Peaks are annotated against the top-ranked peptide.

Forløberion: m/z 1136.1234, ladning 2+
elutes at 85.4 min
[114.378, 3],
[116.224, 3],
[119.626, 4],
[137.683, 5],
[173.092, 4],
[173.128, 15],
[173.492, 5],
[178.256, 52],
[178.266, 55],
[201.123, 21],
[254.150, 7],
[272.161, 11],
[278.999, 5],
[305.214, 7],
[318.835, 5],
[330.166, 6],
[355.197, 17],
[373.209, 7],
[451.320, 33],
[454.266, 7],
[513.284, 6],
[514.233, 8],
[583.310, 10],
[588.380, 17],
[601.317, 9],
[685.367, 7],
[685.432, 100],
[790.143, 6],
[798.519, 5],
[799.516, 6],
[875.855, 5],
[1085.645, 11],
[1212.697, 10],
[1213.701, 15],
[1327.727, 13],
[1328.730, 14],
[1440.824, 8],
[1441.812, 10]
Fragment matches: 451.320 y1 +K(tmtpro), 588.380 y2 +H, 685.432 y3 +P, 798.519 y4 +L, 1212.697 y9, 1327.727 y10 +D, 1440.824 y11 +I, 201.123 b2 +SI, 272.161 b3 +A, 373.209 b4 +T, 601.317 b6 +VE, 254.150 b3-18, 355.197 b4-18, 454.266 b5-18, 583.310 b6-18, 173.128 a2, 173.092 int AT, 330.166 int TVE, 305.214 tag ion, 1328.730 y10 isotope
Possible peptides: {"SIATVEMVIDGATGQLPHK(tmtpro)": 0.99}
Modified residues: a TMTpro tag on K19
Calculated mass: 2270.2265 Da
Backbone bonds with an ion: 11 of 18
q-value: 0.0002
Source protein: Titin (Ttn, A2ASS6)
Organism: Mus musculus
Precursor neutral mass: 2270.232 Da

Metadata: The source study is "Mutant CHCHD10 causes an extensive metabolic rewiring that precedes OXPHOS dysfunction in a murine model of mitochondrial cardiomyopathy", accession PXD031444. The biological material was derived from Mus musculus. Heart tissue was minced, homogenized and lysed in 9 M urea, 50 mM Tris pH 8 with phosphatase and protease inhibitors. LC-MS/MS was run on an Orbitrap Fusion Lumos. Recorded for this sample: material: heart. Digested with trypsin. The fragmentation method was HCD, and the measurements were made on Orbitrap Fusion Lumos.